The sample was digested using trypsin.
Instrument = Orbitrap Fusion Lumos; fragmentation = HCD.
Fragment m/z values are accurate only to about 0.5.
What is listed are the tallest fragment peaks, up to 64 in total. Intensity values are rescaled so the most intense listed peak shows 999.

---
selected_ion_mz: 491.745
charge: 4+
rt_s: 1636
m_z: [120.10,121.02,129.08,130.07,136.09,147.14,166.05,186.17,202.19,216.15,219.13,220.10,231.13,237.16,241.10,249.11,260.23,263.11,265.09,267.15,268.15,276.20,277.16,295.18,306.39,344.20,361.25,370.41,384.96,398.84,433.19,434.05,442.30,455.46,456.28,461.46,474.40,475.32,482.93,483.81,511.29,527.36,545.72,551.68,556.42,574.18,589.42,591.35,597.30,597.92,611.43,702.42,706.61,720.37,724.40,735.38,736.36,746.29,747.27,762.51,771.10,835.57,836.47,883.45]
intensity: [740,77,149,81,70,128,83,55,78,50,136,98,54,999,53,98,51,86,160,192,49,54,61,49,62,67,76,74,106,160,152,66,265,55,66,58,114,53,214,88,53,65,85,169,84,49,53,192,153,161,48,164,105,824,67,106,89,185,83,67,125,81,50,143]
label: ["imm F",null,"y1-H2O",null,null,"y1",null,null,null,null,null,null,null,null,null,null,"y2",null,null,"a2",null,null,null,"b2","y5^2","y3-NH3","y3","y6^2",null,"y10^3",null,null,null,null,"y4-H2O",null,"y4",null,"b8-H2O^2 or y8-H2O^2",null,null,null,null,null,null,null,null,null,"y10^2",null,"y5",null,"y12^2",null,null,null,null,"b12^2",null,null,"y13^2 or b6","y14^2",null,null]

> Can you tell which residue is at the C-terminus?
Lysine, K.

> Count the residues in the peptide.
A total of 16 residues.

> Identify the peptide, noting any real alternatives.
{"FFEECDPNKDKHITLK": "99%"}

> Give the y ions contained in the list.
y1, y2, y3, y4, y5, y6, y10, y12 and y14.

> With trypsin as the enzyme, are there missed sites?
Yes; the enzyme missed 2, after K9 and K11.

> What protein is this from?
SPARC-like protein 1 (SPARCL1, Q14515), residues 630 to 645.

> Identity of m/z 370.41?
m/z 370.41 is identified as y6^2, representing the last 6 residues (KHITLK), charge 2+.